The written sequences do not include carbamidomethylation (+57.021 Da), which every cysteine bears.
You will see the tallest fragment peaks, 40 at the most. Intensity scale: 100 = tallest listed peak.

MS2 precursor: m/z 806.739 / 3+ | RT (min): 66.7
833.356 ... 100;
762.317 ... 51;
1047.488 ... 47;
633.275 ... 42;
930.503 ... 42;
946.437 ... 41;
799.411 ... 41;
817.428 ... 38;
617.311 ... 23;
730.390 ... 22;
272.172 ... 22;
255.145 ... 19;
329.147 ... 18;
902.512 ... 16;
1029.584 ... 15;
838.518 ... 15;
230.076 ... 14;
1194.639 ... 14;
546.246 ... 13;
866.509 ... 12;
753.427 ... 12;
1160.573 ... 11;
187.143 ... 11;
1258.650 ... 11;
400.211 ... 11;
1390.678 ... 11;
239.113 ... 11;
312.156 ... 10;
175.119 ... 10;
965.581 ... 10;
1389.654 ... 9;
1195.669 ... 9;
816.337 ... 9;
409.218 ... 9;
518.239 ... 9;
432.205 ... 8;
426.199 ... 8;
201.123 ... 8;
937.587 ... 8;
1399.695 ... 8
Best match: M[Oxidation]RDVVLSIVNDLTIAESNCPR (prob. 99%)
PTMs: oxidation on M1
Elemental formula: C100H172N30O35S2
Theoretical neutral mass: 2417.2043 Da
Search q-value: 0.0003
Residues the ladder does not order: M1-V4, N10-D11
Fragment ions: 175.119 -> y1; 201.123 -> LS internal; 230.076 -> ND internal; 255.145 -> y2-NH3; 272.172 -> y2; 329.147 -> VND internal; 400.211 -> b7-H2O 2+; 409.218 -> b7 2+; 432.205 -> y3; 518.239 -> b4; 546.246 -> y4; 617.311 -> b5; 633.275 -> y5; 730.390 -> b6; 753.427 -> b7-CH4SO; 762.317 -> y6; 799.411 -> b7-H2O; 816.337 -> y7-NH3; 817.428 -> b7; 833.356 -> y7; 866.509 -> b8-CH4SO; 902.512 -> a8; 930.503 -> b8; 946.437 -> y8; 965.581 -> b9-CH4SO; 1029.584 -> b9; 1047.488 -> y9; 1160.573 -> y10; 1258.650 -> b11; 1389.654 -> y12

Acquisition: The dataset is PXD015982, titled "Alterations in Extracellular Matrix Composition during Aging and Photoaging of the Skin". The biological source of the sample is Homo sapiens. Recorded for this sample: material: skin, inner arm (sun-protected). Digestion of the proteins employed trypsin. What were the spectra measured on? LTQ Orbitrap Velos.